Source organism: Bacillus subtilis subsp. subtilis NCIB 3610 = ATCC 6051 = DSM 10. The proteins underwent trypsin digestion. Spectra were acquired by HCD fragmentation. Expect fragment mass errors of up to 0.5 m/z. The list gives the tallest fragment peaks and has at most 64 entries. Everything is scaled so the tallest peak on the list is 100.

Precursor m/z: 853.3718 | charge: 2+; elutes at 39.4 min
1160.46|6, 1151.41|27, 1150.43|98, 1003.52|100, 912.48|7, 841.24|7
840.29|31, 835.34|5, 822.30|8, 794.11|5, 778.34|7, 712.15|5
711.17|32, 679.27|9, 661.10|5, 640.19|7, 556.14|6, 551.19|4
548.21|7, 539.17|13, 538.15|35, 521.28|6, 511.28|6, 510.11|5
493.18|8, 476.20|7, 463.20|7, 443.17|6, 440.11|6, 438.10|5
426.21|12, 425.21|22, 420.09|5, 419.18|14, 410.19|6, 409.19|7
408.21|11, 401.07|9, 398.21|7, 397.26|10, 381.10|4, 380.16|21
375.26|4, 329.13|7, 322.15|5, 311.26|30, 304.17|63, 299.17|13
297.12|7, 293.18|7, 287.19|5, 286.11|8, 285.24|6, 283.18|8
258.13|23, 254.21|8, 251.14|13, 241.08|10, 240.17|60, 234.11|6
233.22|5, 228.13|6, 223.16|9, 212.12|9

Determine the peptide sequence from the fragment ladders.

Neutral mass 1704.729 Da (precursor m/z 853.3718, 2+).

y-ion series, C-terminus onward, starting at 19.018 (water plus a proton):
y2 304.17: +285.15 = a gap that fits E + R, or V + W (order open)
y3 419.18: +115.01 = D
y4 548.21: +129.03 = E
y5 711.17: +162.96 = Y
y6 840.29: +129.12 = E
y7 1003.52: +163.23 = Y
y8 1150.43: +146.91 = F
Going from the last y ion to the whole peptide (MH+): 555.31 = an open gap

b series, reading in from the N-terminus, initial value a proton (1.007):
b2 258.13: +257.12 = a gap that fits A + W, or C(+57.02) + P, or E + K/Q, or R + T (order open)
b3 329.13: +71.00 = A
b4 443.17: +114.04 = N
b5 556.14: +112.97 = L/I

What the steps support is (257.12 Da)ANLFYEYED(285.15 Da); they leave the rest open. Leu and Ile weigh the same, so both are written L.

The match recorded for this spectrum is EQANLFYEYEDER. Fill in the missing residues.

257.12: EQ, 257.101 by calculation
285.15: ER, 285.144 by calculation
Total: 1704.727 Da calculated, 1704.729 Da from the precursor.

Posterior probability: 99%
Fragment annotation: b2-18 240.17, b2 258.13, y2-18 286.11, y2 304.17, b3-18 311.26, b3 329.13, y3-18 401.07, y3 419.18, y3+i 420.09, b4-18 425.21, b4 443.17, b5-18 538.15, y4 548.21, b5 556.14, y5 711.17, y5+i 712.15, y6-18 822.30, y6 840.29, y6+i 841.24, y7 1003.52, y8 1150.43, y8+i 1151.41